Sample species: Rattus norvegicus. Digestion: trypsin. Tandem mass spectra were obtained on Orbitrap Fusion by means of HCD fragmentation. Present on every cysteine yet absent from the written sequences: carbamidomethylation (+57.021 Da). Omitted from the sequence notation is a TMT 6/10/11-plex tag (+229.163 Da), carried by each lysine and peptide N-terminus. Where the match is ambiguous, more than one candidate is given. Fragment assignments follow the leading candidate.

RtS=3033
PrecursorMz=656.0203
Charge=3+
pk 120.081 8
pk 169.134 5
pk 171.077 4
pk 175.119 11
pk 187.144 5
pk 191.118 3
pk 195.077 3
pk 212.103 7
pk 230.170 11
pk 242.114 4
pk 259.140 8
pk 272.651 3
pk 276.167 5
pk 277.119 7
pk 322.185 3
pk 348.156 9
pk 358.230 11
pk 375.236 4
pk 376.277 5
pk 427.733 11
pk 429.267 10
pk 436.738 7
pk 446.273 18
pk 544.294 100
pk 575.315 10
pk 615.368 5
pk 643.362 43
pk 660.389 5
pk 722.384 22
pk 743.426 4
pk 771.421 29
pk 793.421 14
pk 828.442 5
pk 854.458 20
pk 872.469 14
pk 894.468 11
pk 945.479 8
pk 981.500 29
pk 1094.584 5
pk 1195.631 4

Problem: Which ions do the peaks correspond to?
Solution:
* 175.119 = y1
* 276.167 = y2
* 375.236 = y3
* 446.273 = y4
* 575.315 = y5
* 722.384 = y6
* 793.421 = y7
* 894.468 = y8
* 981.500 = y9
* 1094.584 = y10
* 1195.631 = y11
* 358.230 = b1
* 429.267 = b2
* 544.294 = b3
* 643.362 = b4
* 771.421 = b5
* 872.469 = b6
* 259.140 = y2-NH3
* 854.458 = b6-H2O
* 615.368 = a4
* 743.426 = a5
* 277.119 = int(FE)
* 348.156 = int(AFE)
* 120.081 = immonium F
* 230.170 = cleaved tag

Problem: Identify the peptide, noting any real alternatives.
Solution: QADVQTLSTAFEAVTR
Match probability: 99%

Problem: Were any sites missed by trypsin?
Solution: No site was missed.

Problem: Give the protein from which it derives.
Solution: Membrane-associated phosphatidylinositol transfer protein 1 (Pitpnm1, Q5U2N3), residues 450 to 465.

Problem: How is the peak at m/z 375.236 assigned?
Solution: The peak at m/z 375.236 is the ion y3, which here means the last 3 residues (VTR), charge 1+.

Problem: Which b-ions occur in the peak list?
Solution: b1, b2, b3, b4, b5 and b6.